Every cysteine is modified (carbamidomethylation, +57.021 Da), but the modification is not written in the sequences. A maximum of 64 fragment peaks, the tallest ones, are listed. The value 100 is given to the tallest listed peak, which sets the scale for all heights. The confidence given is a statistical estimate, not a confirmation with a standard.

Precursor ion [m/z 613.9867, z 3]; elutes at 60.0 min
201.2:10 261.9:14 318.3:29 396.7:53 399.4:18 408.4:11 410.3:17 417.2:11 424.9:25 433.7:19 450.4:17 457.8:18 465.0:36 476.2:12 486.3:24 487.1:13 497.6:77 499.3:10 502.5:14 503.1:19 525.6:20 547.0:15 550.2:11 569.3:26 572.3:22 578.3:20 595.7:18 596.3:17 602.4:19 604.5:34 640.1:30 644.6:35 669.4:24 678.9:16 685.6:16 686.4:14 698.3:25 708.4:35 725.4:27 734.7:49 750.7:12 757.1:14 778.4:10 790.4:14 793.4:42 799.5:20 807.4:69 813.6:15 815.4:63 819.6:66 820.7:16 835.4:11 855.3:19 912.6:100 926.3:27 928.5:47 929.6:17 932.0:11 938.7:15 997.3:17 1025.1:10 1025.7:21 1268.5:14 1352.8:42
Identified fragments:
572.3 y4
815.4 y6 +EN
928.5 y7 +L
465.0 y7^2
807.4 y14^2
799.5 b8
912.6 b9 +I
1025.7 b10 +L
708.4 b13^2 +ENF
486.3 a5
669.4 y5-NH3 or b7-NH3
686.4 y5 or b7
929.6 y7 iso1
Peptide: LLADTGDLILENFYDK
How sure: 0.99
Modifications: none; Calculated mass: 1838.9302 Da; Error: +4.4 ppm; Intensity explained: 30%; Protein: Calmegin (Clgn, P52194); Position in protein: 158-173; Protein's organism: Mus musculus; Precursor neutral mass: 1838.938 Da

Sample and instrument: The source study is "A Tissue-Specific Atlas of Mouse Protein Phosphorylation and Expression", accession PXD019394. Species sampled: Mus musculus. Conditions of this sample: run type: fraction series; material: testis; extract: phosphopeptides, SCX-IMAC enrichment; fraction: 6. enzyme=trypsin. Setup: LTQ Orbitrap, CID. Low-resolution MS/MS; allow 0.5 m/z on fragment masses.